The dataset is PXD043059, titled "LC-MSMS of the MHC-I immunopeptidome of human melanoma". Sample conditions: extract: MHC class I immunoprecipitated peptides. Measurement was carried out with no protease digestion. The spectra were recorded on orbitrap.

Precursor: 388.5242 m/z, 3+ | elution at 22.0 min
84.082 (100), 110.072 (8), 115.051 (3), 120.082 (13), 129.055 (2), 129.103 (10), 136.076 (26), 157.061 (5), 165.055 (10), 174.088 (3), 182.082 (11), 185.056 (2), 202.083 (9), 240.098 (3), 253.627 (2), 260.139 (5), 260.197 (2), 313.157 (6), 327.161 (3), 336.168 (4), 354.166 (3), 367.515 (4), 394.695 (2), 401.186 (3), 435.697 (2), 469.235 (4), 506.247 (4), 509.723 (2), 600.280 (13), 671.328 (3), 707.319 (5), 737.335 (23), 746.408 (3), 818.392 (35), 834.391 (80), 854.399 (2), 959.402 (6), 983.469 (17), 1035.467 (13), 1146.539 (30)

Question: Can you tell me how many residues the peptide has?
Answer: Number of residues: 9.

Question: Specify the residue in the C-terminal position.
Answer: Tyrosine, Y.

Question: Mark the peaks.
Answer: {"182.082": "y1", "600.280": "y4", "737.335": "y5", "834.391": "y6", "1035.467": "y8", "509.723": "y8-NH3++", "818.392": "b7-NH3", "174.088": "int SN-CO", "202.083": "int SN", "506.247": "int PHRD", "84.082": "imm K-NH3", "110.072": "imm H", "120.082": "imm F", "136.076": "imm Y"}

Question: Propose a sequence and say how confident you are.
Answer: KSNPHRDFY
Assignment confidence: confident

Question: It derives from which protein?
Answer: AMP deaminase 3 (AMPD3, Q01432), residues 301 to 309.

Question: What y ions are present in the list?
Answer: y1, y4, y5, y6 and y8.

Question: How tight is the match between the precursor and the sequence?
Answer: -1.0 ppm, based on a calculated m/z of 388.5246.

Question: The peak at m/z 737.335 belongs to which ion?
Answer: The identity of the m/z 737.335 peak is y5: the last 5 residues (HRDFY), charge 1+.